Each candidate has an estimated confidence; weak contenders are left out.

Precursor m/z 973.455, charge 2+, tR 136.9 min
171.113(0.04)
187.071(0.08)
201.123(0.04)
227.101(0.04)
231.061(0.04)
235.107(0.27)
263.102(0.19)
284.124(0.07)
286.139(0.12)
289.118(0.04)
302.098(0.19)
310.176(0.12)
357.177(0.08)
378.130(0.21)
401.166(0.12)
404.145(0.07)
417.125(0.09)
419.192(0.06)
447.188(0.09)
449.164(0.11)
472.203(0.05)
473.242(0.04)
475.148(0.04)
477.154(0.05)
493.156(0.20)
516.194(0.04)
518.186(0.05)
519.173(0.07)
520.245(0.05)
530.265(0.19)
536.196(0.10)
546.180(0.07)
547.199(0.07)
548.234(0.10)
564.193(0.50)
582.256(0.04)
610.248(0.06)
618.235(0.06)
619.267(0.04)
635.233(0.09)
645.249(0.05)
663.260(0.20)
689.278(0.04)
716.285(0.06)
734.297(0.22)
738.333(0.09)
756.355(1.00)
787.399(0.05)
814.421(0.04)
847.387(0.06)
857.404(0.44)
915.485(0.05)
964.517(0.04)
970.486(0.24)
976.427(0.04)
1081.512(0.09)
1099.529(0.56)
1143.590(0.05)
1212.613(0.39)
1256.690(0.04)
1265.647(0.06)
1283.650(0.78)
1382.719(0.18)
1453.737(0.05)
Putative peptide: DFDDAVAIELTPEGYYK
Confidence in the match: near certain, 99%
PTMs: none
Chemical formula: C89H128N18O31
Calculated monoisotopic mass: 1944.8993 Da
Share of listed intensity explained: 83%
Bonds covered: 13 of 16
Protein: Ribonuclease R (rnr, O67834)
Position in protein: 258-274
Species: Aquifex aeolicus
Observed mass: 1944.895 Da
Peptide ends: one end was not made by the enzyme
Labelled peaks: [(171.113, "AV internal"), (187.071, "DA internal"), (227.101, "PE internal"), (231.061, "DD internal"), (235.107, "a2"), (263.102, "b2"), (284.124, "PEG internal"), (286.139, "DAV internal"), (302.098, "DDA internal"), (310.176, "y2"), (357.177, "DAVA internal"), (378.130, "b3"), (401.166, "DDAV internal"), (447.188, "PEGY internal"), (449.164, "FDDA internal"), (473.242, "y3"), (475.148, "b4-H2O"), (493.156, "b4"), (530.265, "y4"), (536.196, "a5"), (546.180, "b5-H2O"), (564.193, "b5"), (610.248, "PEGYY internal"), (645.249, "b6-H2O"), (663.260, "b6"), (716.285, "b7-H2O"), (734.297, "b7"), (756.355, "y6"), (847.387, "b8"), (857.404, "y7"), (970.486, "y8"), (976.427, "b9"), (1081.512, "y9-H2O"), (1099.529, "y9"), (1212.613, "y10"), (1265.647, "y11-H2O"), (1283.650, "y11"), (1382.719, "y12")]

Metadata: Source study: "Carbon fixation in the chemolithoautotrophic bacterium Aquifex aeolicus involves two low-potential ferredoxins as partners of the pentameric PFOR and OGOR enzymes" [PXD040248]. The sample material stems from Aquifex aeolicus. Recorded for this sample: strain: VF5; material: cells; medium: SME mineral medium with thiosulfate under H2/CO2; time: late exponential phase; extract: total protein extract (5% SDS), S-Trap digestion. The proteins had been digested by trypsin. MS instrument: Q Exactive | fragmentation: HCD.